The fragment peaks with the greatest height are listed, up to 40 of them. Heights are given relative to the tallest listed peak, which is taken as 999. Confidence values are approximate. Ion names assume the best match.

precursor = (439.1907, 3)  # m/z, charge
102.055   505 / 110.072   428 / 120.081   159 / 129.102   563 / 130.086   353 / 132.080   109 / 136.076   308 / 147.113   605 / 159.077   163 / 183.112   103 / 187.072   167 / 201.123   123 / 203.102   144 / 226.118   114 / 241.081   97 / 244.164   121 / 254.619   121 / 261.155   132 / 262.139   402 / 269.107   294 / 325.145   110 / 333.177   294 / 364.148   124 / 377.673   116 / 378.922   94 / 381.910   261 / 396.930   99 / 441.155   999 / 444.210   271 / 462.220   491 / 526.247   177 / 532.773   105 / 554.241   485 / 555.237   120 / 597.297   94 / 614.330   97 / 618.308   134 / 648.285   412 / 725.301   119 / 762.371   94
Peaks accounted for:
Imm-E: 102.055
Imm-H: 110.072
y1-H2O: 129.102
y1-NH3: 130.086
y1: 147.113
int GE-CO: 159.077
int GE: 187.072
y2: 262.139
b2: 269.107
y3: 333.177
b4: 441.155
y4-H2O: 444.210
y4: 462.220
a5: 526.247
b5: 554.241
y6: 648.285
b7: 725.301
Suggested sequence: HMGDLNGEEADK (confidence 99%)
Chemical formula: C52H82N16O22S
Precursor error: -0.6 ppm
Bonds covered: 9 of 11

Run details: The sample is from Homo sapiens. Conditions of this sample: material: colorectal tissue, microdissected cells (FFPE); clinical group: adenoma. Digest: trypsin. Ion dissociation was performed by HCD.